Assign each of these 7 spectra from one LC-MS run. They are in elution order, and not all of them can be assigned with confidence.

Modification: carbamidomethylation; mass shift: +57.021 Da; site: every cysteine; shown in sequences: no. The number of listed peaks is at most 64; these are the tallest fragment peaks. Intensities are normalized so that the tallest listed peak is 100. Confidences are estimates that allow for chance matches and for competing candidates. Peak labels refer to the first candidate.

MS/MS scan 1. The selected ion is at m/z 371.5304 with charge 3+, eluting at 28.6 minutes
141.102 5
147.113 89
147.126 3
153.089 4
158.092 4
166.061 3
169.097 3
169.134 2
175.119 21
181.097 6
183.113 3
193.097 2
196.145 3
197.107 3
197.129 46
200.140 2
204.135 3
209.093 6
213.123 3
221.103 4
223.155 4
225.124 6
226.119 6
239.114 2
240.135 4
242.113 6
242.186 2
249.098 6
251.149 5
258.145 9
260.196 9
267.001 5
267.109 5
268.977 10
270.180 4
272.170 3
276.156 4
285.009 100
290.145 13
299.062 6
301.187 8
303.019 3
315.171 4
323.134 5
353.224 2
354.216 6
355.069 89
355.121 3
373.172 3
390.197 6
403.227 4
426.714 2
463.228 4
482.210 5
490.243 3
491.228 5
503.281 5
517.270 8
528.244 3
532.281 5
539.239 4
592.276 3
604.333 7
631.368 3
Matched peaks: none
Putative peptide: not identified

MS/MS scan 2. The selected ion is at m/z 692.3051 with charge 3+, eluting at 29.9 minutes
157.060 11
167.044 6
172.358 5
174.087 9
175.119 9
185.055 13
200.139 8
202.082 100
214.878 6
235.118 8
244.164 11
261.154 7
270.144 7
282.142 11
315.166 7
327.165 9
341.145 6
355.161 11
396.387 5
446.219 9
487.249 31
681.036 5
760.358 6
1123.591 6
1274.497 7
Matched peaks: none
Putative peptide: no reliable match

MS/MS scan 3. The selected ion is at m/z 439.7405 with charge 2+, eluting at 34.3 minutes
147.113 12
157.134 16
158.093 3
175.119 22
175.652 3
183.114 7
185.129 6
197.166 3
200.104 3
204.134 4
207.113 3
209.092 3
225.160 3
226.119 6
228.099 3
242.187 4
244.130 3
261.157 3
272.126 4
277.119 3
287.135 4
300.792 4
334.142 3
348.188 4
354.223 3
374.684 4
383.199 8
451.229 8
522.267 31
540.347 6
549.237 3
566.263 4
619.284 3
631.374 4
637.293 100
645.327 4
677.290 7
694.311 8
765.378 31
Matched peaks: y1 175.12, y3 451.23, y4 522.27, y5 637.29, y6 2+ 383.20, b2 242.19, y1-NH3 158.09, y2-NH3 287.14, y5-H2O 619.28, y6-NH3 2+ 374.68, b2-NH3 225.16, KD internal 244.13, FE internal 277.12
Putative peptide: IKDAFER
ID confidence: 0.90
Alternatives: none found
Modified residues: none; Molecular formula: C39H63N11O12; Bonds covered: 5 of 6; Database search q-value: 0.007

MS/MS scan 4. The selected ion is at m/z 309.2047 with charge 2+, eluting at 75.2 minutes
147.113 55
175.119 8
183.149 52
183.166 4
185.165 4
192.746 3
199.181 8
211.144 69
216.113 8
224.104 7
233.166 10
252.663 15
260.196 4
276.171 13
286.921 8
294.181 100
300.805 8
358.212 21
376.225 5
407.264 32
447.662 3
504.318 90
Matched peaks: none
Putative peptide: unidentified

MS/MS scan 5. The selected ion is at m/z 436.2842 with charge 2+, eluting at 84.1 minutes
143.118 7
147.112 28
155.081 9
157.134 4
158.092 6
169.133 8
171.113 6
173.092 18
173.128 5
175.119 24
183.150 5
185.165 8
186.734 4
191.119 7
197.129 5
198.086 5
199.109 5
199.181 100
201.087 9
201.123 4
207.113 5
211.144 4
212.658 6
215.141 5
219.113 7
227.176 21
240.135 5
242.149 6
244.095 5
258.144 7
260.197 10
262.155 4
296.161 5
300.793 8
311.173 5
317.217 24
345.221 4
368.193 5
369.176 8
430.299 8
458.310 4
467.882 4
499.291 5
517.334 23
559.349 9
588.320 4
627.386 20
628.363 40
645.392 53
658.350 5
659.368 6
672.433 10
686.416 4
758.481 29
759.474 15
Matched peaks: y1 147.11, y2 260.20, y3 317.22, y4 430.30, y5 517.33, y6 645.39, y7 758.48, b2 227.18, y6-H2O 627.39, y6-NH3 628.36, a2 199.18, LG-CO internal 143.12, LG internal 171.11, SL-CO internal 173.13, SL internal 201.12, SLG-H2O internal 240.14, LQ internal 242.15, SLG internal 258.14
Putative peptide: LLQSLGLK
ID confidence: 0.99
Alternatives: none found
Modified residues: none; Molecular formula: C40H74N10O11; Bonds covered: 7 of 7; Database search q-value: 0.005

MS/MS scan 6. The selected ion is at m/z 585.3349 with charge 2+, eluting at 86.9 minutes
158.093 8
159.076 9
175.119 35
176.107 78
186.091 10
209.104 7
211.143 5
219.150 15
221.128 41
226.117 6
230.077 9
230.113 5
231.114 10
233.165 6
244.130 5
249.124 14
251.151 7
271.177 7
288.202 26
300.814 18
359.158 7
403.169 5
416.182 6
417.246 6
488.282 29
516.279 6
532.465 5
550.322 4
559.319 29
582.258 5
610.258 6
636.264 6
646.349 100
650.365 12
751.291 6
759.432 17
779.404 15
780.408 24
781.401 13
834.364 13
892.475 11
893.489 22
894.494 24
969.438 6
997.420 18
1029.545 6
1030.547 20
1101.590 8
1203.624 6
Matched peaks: none
Putative peptide: no confident match

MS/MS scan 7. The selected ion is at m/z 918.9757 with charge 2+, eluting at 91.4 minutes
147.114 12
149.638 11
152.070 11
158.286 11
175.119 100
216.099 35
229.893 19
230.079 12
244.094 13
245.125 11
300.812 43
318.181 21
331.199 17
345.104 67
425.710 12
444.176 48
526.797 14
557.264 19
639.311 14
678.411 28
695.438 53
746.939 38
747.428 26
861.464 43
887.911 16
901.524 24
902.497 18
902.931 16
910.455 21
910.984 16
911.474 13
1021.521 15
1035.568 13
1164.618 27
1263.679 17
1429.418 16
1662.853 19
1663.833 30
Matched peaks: y1 175.12, y6 695.44, y9 2+ 526.80, y13 2+ 746.94, y15 2+ 861.46, b2 230.08, b3 345.10, b4 444.18, b5 557.26, b15 1662.85, y6-NH3 678.41, y9-NH3 1035.57, y10-NH3 1164.62, y11-NH3 1263.68, b6-NH3 639.31, prec-NH3 2+ 910.46
Putative peptide: DNDVLVEEVEPAPVRR
ID confidence: 0.95
Alternatives: none found
Modified residues: none; Molecular formula: C78H129N23O28; Bonds covered: 8 of 15; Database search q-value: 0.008

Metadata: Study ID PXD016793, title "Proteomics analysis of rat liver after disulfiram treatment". Species of origin: Rattus norvegicus. Sample details: strain: Sprague-Dawley; material: liver; treatment: none (standard diet alone); dose: 0 mg/kg body weight; medium: standard diet; time: 12 weeks. The protease used was trypsin. Fragment spectra were generated by HCD and measured on Q Exactive.